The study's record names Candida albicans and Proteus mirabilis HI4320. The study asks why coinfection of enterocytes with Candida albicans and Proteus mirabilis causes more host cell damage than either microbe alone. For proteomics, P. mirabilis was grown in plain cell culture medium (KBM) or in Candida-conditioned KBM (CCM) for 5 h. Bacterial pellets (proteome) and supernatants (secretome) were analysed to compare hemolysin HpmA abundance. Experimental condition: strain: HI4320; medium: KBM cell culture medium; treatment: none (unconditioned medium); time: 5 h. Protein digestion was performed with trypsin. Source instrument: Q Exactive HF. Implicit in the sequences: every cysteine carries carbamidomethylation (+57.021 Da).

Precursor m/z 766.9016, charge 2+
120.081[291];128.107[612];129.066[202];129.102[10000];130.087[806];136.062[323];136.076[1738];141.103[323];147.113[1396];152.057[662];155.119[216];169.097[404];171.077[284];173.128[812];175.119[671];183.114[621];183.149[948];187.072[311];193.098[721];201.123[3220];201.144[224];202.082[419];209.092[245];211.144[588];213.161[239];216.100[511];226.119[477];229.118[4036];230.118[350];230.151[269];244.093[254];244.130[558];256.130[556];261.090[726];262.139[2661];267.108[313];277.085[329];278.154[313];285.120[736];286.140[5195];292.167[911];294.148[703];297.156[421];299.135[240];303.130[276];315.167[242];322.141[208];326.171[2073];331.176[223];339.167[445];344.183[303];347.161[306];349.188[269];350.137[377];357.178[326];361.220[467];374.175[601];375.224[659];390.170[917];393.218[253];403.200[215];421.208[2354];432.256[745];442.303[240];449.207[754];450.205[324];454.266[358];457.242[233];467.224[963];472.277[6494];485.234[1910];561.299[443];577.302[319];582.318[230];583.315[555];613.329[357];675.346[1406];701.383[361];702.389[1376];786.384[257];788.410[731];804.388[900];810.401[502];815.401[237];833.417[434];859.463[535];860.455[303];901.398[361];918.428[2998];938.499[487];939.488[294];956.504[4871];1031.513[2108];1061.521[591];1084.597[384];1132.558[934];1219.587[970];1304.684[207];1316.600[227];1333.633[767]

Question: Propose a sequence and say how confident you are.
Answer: {"VEGYKPASTQPLDK": "confident"}

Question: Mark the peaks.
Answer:
y1-H2O 129.10
y1-NH3 130.09
imm. Y 136.08
internal-PA-CO 141.10
y1 147.11
internal-PA 169.10
internal-PL-CO 183.15
internal-EG 187.07
a2 201.12
internal-PL 211.14
internal-QP 226.12
b2 229.12
y2-H2O 244.13
internal-PAS 256.13
y2 262.14
b3 286.14
internal-YK 292.17
internal-PLD 326.17
internal-GYK 349.19
internal-EGY 350.14
internal-PAST 357.18
y3 375.22
a4 421.21
b4 449.21
y4-H2O 454.27
y4 472.28
internal-PASTQ 485.23
b5 577.30
y6 701.38
y7 788.41
b8-NH3 815.40
y9-H2O 938.50
y9 956.50
b10 1061.52
y10 1084.60
y12 1304.68
Probably co-isolated: VTNSTLNENEAVSR/2 at m/z 767.38, with y1 175.12, b3 315.17, y3 361.22, y4 432.26, y5 561.30, y6 675.35, y7 804.39, y8 918.43, y9 1031.51, y10 1132.56, y11 1219.59, y12 1333.63